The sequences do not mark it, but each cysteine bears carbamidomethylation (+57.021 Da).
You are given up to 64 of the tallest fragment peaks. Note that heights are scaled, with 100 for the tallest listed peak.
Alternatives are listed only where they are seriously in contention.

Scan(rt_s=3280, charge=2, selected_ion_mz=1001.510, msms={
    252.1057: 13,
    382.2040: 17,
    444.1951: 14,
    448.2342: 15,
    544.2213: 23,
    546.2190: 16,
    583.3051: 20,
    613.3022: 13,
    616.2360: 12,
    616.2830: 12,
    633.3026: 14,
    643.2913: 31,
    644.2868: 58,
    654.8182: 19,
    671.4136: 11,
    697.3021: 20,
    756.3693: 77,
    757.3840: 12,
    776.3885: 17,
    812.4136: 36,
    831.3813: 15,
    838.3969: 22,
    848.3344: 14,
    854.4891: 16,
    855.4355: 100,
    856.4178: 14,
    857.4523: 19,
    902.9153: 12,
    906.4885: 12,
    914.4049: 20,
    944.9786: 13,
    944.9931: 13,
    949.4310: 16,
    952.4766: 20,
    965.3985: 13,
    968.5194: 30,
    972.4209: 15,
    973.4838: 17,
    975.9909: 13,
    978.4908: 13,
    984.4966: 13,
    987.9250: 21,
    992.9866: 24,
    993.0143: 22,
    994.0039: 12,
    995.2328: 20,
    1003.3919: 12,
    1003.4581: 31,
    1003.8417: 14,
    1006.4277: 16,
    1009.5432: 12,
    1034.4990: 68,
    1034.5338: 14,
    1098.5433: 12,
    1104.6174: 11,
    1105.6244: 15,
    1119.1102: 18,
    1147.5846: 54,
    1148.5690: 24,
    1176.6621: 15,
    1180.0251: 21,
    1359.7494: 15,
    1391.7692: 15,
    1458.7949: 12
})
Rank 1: NHYEVLVLGGGSGGITMAAR, probability 90%
PTMs: none
Calculated mass: 2001.0102 Da
Share of listed intensity explained: 36%
Backbone bonds with an ion: 7 of 19
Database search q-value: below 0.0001
Protein match: Sulfide:quinone oxidoreductase, mitochondrial (SQOR, Q9Y6N5)
Residues: 42-61
Taxon: Homo sapiens
Annotated peaks:
  252.1057 b2
  448.2342 y4
  544.2213 b4
  643.2913 b5
  756.3693 b6
  838.3969 b7-NH3
  855.4355 b7
  968.5194 b8
  992.9866 precursor-NH3(2+)
  1034.4990 y12
  1147.5846 y13
  1359.7494 y15
  1458.7949 y16

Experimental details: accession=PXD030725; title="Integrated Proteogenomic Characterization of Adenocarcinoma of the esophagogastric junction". The sample comes from Homo sapiens. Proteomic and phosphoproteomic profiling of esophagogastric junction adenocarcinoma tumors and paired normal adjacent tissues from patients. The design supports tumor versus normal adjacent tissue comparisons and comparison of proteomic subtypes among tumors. The sample: material: esophagogastric junction tissue. Proteolysis was carried out with trypsin. Acquisition was done on autoflex.